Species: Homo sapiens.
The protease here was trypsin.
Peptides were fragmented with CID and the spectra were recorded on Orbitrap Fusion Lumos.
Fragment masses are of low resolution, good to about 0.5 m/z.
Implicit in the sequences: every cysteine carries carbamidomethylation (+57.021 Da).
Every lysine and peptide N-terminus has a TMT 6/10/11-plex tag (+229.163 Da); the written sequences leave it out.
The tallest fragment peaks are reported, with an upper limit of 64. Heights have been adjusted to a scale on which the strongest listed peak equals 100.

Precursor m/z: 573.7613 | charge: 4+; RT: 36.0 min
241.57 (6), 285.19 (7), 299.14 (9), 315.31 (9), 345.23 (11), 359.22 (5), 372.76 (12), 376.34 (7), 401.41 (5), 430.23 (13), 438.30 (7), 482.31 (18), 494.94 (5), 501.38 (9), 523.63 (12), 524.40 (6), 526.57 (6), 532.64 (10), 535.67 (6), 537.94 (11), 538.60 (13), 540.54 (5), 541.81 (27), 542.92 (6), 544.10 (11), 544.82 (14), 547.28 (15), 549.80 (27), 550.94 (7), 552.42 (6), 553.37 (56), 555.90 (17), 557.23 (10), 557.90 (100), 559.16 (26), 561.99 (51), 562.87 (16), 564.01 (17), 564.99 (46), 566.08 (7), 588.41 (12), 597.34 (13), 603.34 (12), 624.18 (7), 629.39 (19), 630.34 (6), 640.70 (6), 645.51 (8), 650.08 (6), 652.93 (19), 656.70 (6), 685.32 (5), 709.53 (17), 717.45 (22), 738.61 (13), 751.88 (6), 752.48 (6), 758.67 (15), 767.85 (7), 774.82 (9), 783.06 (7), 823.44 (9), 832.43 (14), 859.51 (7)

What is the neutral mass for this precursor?
2291.016 Da, where the mass equals 4 times (m/z − 1.00728).

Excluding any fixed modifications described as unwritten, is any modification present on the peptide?
The answer is yes: oxidation on M4.

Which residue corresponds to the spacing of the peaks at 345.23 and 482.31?
The gap amounts to 137.08; the matching residue is histidine (H) at residue mass 137.06.

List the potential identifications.
ETHM(ox)MGNEEETEFHGLR (90%); or ETHMM(ox)GNEEETEFHGLR (5%)
The site of the modification is ambiguous.

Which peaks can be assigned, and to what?
b3++ 299.14, y5++ 315.31, y3 345.23, b1 359.22, b4++ 372.76, b5++ 438.30, y4 482.31, y8++ 494.94, y9++ 559.16, b8++ 588.41, b3 597.34, y5 629.39, y5 isotope 630.34, b9++ 652.93, y12++ 709.53, b10++ 717.45, b11++ 767.85, y13++ 774.82, b12-H2O++ 823.44, b12++ 832.43, y7 859.51

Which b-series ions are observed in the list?
b1, b3, b4, b5, b8, b9, b10, b11 and b12.

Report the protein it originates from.
Ribosomal oxygenase 2 (RIOX2, Q8IUF8), residues 402 to 418.

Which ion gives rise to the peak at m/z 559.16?
What appears at m/z 559.16 is y9++, namely the last 9 residues (EETEFHGLR), charge 2+.